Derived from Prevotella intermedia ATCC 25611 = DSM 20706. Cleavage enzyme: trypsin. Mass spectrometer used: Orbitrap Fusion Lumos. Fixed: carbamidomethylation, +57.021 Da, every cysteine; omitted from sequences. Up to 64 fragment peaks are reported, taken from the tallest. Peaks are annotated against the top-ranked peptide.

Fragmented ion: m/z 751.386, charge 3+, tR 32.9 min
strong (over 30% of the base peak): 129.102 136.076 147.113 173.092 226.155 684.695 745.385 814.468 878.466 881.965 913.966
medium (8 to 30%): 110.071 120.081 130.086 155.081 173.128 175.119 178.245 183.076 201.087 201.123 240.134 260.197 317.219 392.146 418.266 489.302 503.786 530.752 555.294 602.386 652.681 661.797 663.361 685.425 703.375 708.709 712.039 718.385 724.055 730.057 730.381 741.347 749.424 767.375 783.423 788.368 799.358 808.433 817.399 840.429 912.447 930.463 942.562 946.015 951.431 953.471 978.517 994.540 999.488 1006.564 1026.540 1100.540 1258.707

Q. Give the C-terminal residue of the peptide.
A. Lysine [K].

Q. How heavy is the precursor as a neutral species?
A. The calculation (m/z − 1.00728) × 3 returns 2251.136 Da.

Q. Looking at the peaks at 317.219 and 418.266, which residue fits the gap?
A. Gap of 101.047 observed, consistent with residue mass 101.048 for threonine (T).

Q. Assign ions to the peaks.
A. y1 +K at 147.11 | y2 +I at 260.20 | y3 +G at 317.22 | y4 +T at 418.27 | y5 +A at 489.30 | y6 +L at 602.39 | y7 +M[+15.9949] at 749.42 | y8 +E at 878.47 | y9 +K at 1006.56 | y9^2 at 503.79 | y15^2 at 840.43 | y16^2 +F at 913.97 | y18^2 +PK at 1026.54 | y18^3 at 684.70 | b2 +EA at 201.09 | b8 at 930.46 | y1-H2O at 129.10 | y1-NH3 at 130.09 | y4-NH3^2 at 201.12 | y7-CH4SO at 685.43 | y8-CH4SO at 814.47 | y9-CH4SO at 942.56 | y12-CH4SO at 1258.71 | y15-CH4SO^2 at 808.43 | y16-CH4SO^2 at 881.97 | y18-CH4SO^2 at 994.54 | b2-H2O at 183.08 | b5-H2O at 555.29 | b7-H2O at 799.36 | b8-H2O at 912.45 | b9-H2O at 999.49 | a2 at 173.09 | precursor-CH4SO^3 at 730.06 | precursor-H2O^3 at 745.39 | internal FDE at 392.15 | internal PKFDEL at 730.38 | F immonium at 120.08

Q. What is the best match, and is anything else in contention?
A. EAPKFDELSTQKEM[+15.9949]LATGIK - 99%